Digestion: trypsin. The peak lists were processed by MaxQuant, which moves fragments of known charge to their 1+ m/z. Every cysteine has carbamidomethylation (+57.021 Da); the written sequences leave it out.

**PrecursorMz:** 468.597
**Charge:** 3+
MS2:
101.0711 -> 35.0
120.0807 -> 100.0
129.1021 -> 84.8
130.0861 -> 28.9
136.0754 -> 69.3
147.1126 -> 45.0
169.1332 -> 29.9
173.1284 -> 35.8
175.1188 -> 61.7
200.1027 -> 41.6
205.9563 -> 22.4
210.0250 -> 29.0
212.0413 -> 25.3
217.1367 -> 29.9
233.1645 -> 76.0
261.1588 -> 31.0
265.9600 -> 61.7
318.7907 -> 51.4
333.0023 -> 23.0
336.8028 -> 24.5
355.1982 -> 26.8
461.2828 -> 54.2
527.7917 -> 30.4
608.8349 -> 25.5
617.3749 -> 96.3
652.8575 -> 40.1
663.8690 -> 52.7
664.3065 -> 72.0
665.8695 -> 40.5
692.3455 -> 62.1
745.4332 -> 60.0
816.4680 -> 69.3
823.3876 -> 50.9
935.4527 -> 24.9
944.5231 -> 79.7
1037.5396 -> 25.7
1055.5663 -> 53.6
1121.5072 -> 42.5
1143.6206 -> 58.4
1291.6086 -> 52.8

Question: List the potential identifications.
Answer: IFAQQAQGVASKR
Estimated confidence: 0.99

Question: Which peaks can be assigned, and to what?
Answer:
101.07 → Q immonium
120.08 → F immonium
175.12 → y1
200.10 → internal AQ
233.16 → a2
261.16 → b2
461.28 → y4
527.79 → y10-H2O(2+)
617.37 → y6
745.43 → y7
816.47 → y8
944.52 → y9
1055.57 → y10-NH3
1143.62 → y11

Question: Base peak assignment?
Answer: The ion at m/z 120.0807 is F immonium, corresponding to the immonium ion of phenylalanine.

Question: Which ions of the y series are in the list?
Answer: y1, y4, y6, y7, y8, y9 and y11.

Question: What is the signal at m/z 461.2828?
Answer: m/z 461.2828: y4, the last 4 residues (ASKR), charge 1+.